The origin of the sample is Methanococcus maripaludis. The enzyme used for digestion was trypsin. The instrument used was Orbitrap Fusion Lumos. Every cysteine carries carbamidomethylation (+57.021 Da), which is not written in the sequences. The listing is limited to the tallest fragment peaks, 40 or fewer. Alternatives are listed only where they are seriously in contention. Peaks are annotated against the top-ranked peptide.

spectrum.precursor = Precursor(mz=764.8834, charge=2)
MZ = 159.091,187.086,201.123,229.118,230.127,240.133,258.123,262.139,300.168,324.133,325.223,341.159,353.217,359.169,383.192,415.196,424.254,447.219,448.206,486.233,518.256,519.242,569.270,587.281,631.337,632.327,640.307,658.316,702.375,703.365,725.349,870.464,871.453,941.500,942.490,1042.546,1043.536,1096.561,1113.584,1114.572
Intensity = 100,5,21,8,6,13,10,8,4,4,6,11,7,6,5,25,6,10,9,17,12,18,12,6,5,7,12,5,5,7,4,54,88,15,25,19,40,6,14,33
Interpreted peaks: y2 = 262.139, y4 = 448.206, y5 = 519.242, y6 = 632.327, y7 = 703.365, y9 = 871.453, y10 = 942.490, y11 = 1043.536, y12 = 1114.572, b2 = 229.118, b3 = 415.196, b4 = 486.233, b5 = 587.281, b6 = 658.316, y12-H2O = 1096.561, b5-H2O = 569.270, b6-H2O = 640.307, a2 = 201.123, internal WA-CO = 230.127, internal APA = 240.133, internal WA = 258.123, internal LW = 300.168, internal WAT-H2O = 341.159, internal PAAI = 353.217, internal WAT = 359.169, internal PAAIA = 424.254, Imm-W = 159.091
ID: DLWATAPAAIAGQ[Deamidated]DK
Conf.: 0.90
Other contenders: n/a
Bond coverage: 10 of 14; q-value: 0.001; From protein: S-layer protein (slp, Q6M088); Taxon: Methanococcus maripaludis; Stretches of unproven order: D1-L2, P7-A8, G12-Q13, D14-K15